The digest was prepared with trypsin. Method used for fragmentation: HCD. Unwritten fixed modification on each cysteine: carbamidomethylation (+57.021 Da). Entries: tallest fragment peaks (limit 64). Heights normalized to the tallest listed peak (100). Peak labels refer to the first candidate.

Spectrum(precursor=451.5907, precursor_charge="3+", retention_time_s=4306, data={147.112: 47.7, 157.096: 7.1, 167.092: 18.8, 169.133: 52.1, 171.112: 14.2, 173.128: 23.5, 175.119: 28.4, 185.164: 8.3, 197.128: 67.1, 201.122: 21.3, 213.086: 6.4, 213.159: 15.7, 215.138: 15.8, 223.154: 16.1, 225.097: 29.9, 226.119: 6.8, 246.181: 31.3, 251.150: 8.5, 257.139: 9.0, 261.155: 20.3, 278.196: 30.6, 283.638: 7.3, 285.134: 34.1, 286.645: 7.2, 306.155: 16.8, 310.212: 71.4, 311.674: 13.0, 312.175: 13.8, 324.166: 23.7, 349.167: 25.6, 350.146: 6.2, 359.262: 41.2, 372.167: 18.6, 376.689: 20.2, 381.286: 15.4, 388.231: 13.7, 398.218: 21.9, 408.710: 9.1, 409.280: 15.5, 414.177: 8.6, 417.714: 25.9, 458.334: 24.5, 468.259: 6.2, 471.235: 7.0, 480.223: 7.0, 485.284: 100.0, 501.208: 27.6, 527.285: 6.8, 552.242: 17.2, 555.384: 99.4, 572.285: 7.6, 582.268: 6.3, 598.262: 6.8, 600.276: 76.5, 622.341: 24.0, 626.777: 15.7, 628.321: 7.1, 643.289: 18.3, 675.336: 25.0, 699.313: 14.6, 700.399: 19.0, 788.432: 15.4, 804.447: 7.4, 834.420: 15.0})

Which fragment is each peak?
555.38,y5+
600.28,b5+
310.21,int. PVL
147.11,y1+
359.26,y3+
246.18,y2+
278.20,y5++
501.21,int. SHFE
349.17,b6++
458.33,y4+
324.17,b3+
372.17,int. SHF
306.16,b3-H2O+
409.28,int. PVLV
414.18,int. HFE
572.29,a5+
471.24,b4+
582.27,b5-H2O+

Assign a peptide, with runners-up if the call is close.
VSHFEPTPVLVK
Match confidence: 0.99

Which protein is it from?
Dihydroorotate dehydrogenase (quinone) (B9G79_14875, A0A1Z3NBB1, Bdellovibrio bacteriovorus), residues 193 to 204 (not unique: other genes encoding it, 3).

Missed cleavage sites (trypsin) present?
No, none.

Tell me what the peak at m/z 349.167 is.
m/z 349.167 corresponds to b6++, i.e. the first 6 residues (VSHFEP), charge 2+.